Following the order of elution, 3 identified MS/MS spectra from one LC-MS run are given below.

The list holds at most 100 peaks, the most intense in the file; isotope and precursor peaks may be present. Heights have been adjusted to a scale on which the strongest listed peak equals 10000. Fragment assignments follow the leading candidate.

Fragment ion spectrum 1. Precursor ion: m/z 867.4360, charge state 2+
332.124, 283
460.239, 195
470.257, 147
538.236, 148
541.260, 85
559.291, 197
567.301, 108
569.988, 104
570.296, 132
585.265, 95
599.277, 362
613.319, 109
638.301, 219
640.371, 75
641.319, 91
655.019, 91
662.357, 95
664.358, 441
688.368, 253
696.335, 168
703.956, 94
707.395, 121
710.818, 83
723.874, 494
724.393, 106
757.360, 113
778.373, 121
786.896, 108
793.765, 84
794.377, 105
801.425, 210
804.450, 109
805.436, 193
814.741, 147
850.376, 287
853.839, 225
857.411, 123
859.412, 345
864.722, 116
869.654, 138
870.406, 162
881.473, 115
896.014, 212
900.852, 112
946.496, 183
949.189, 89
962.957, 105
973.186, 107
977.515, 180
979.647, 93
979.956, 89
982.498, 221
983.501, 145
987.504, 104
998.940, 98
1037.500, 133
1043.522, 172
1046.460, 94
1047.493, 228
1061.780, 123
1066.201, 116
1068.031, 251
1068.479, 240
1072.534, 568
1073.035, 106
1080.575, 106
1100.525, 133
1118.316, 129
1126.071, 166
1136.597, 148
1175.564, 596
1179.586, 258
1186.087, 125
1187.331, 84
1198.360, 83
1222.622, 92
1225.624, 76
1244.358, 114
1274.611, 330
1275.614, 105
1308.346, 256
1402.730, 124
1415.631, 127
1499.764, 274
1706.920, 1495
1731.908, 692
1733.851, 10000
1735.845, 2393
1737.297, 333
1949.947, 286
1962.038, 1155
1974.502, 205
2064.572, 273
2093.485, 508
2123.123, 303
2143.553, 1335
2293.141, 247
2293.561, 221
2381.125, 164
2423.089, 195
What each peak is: 460.239 [y4], 599.277 [b5], 696.335 [b6], 1175.564 [b11], 1402.730 [b13], 559.291 [y11-H2O^2], 1043.522 [b10-NH3]
ID: (ac)-AAEREPPPLGDVKPTD, 90%
Matched intensity: 5%
Cleavages seen: 5 of 15
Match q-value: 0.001

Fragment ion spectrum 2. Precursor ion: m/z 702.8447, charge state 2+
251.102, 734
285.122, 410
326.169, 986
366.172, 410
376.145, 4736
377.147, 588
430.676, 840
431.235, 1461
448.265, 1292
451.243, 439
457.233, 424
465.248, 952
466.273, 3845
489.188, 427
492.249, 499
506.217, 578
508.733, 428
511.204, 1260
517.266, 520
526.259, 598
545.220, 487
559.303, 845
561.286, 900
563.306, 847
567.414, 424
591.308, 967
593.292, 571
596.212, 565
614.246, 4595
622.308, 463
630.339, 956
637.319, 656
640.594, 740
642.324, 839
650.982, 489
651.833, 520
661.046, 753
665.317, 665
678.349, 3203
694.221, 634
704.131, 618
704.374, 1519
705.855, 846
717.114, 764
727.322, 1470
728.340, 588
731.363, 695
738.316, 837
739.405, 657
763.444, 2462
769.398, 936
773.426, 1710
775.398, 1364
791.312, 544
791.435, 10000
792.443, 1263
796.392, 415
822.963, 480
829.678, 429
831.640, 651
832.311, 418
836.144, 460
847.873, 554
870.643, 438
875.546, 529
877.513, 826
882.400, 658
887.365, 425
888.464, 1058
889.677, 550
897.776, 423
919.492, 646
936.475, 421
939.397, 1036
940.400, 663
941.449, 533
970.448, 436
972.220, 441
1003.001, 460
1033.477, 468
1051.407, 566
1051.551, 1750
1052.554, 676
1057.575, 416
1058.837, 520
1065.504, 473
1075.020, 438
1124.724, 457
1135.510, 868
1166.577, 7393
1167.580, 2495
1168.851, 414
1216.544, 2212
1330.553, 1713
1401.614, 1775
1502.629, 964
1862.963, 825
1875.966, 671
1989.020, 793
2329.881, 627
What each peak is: 614.246 [y5], 727.322 [y6], 939.397 [y8], 466.273 [b4], 678.349 [b6], 791.435 [b7], 1051.551 [b9], 1166.577 [b10], 665.317 [b11^2], 448.265 [b4-H2O], 773.426 [b7-H2O], 517.266 [b9-H2O^2], 763.444 [a7], 326.169 [internal-LPD], 376.145 [internal-PYD], 377.147 [internal-PYD isotope], 792.443 [b7 isotope], 940.400 [y8 isotope], 1052.554 [b9 isotope], 1167.580 [b10 isotope]
ID: KHSLPDLPYDYG, 99%
Matched intensity: 48%
Cleavages seen: 6 of 11
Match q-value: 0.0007

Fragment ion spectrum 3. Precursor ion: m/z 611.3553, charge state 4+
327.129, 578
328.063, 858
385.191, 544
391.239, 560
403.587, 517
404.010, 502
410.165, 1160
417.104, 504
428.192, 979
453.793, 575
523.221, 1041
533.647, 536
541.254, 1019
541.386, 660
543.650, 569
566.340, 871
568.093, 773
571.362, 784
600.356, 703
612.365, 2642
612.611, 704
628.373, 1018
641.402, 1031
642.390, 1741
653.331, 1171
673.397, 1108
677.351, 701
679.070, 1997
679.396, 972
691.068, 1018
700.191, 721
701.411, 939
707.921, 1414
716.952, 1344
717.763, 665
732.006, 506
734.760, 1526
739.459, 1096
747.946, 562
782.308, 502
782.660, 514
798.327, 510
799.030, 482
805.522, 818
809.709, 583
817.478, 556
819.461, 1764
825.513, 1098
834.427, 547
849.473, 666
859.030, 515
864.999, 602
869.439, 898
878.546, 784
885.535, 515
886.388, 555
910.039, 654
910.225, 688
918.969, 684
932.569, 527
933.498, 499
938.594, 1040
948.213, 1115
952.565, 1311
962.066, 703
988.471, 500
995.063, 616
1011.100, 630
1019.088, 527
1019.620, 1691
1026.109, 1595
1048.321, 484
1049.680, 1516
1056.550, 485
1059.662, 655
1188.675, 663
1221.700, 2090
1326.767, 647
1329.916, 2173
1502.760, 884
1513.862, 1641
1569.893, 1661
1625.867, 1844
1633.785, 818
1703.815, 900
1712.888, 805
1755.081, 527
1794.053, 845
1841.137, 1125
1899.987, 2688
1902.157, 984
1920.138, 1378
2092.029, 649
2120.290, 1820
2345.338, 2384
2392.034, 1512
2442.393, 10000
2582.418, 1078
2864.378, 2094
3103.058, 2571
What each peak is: 817.478 [y7], 1755.081 [y15], 1902.157 [y16], 2345.338 [y21], 327.129 [b4], 541.254 [b6], 628.373 [b12^2], 1794.053 [b17], 679.070 [b19^3], 1326.767 [y11-NH3], 410.165 [b5-H2O], 952.565 [b18-H2O^2], 1221.700 [precursor^2], 2442.393 [precursor]
ID: PGGDTIFGKIIRKEIPAKIIFE, 90%
Matched intensity: 23%
Cleavages seen: 8 of 21
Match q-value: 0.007

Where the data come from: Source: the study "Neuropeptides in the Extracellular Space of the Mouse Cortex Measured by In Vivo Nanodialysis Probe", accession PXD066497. organism=Mus musculus. Neuropeptides in the extracellular space of mouse primary somatosensory cortex were sampled in vivo with a membrane-free silicon nanodialysis probe and analysed by LC-MS (DDA-PASEF discovery, PRM-PASEF targeted). Somatosensory cortex tissue extracts were analysed by DDA to build a spectral library and to compare peptides with local mRNA expression. Dialysate: collected in capillaries, C18 ZipTip cleanup. Tissue: three-step extraction (water, acidified acetone, 0.25% formic acid). nanoElute C18 column (75 µm x 150 mm), 0.1% formic acid/acetonitrile gradient, timsTOF Pro, DDA-PASEF or PRM-PASEF. Keep in mind that nobody digested this sample with a protease before measuring it. Note that the instrument was timsTOF Pro.